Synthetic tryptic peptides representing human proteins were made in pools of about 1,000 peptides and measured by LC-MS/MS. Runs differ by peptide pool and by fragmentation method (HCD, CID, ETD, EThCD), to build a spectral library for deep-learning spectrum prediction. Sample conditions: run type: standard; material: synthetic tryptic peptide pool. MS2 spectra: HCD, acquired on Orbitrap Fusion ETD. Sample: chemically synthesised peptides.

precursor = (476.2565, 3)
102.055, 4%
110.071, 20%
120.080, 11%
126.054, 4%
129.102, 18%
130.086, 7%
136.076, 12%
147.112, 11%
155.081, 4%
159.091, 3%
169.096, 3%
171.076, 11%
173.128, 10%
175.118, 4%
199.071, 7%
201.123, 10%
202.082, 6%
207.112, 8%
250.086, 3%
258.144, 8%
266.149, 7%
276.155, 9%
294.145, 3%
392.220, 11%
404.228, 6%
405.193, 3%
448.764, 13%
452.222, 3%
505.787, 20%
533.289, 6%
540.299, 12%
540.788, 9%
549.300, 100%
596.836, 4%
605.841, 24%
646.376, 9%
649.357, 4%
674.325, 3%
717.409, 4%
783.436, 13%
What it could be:
1. ESLSNLHLKEEK	99%
Mods: none
Matched intensity: 81%
Backbone bonds with an ion: 11 of 11
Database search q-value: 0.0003
Peptide ends: one end was not made by the enzyme
Annotated peaks:
y9²⁺: 549.300
y10²⁺: 605.841
Imm-H: 110.071
y8²⁺: 505.787
y1-H2O: 129.102
y7²⁺: 448.764
y6: 783.436
y9-H2O²⁺: 540.299
y1: 147.112
y6²⁺: 392.220
SL-CO internal: 173.128
SL internal: 201.123
y9-NH3²⁺: 540.788
y2: 276.155
y5: 646.376
y2-H2O: 258.144
y1-NH3: 130.086
b2-H2O: 199.071
SN internal: 202.082
y4: 533.289
y10³⁺: 404.228
a1: 102.055
y11²⁺: 649.357
y10-H2O²⁺: 596.836
SNLH internal: 452.222
y3: 405.193